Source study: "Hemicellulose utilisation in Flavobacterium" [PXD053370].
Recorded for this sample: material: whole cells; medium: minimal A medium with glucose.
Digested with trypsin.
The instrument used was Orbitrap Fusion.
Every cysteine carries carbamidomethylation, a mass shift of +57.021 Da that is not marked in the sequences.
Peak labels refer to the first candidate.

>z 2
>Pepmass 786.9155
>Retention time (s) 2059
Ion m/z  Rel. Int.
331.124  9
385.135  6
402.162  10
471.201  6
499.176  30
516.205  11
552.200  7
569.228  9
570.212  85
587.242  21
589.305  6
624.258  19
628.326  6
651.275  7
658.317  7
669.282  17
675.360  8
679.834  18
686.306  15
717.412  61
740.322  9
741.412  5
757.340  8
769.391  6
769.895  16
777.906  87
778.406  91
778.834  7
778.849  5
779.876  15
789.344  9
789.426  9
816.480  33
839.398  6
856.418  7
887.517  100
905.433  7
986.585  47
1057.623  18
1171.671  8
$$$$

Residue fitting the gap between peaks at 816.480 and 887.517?
The difference is 71.037, which corresponds to alanine (A), residue mass 71.037.

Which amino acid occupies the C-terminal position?
K (lysine).

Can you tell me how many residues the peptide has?
It contains 15 residues.

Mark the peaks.
331.12 b3; 385.14 b4-NH3; 402.16 b4; 499.18 b5-NH3; 516.21 b5; 569.23 b6-H2O; 570.21 b6-NH3; 587.24 b6; 658.32 a7; 669.28 b7-NH3; 686.31 b7; 717.41 y6; 740.32 b8-NH3; 757.34 b8; 777.91 p-H2O 2+; 778.41 p-NH3 2+; 816.48 y7; 839.40 b9-NH3; 856.42 b9; 887.52 y8; 986.59 y9; 1057.62 y10; 1171.67 y11

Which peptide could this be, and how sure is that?
QSDANAVAVSEQLIK
Confidence: 0.99

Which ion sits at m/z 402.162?
m/z 402.162 is b4: the first 4 residues (QSDA), charge 1+.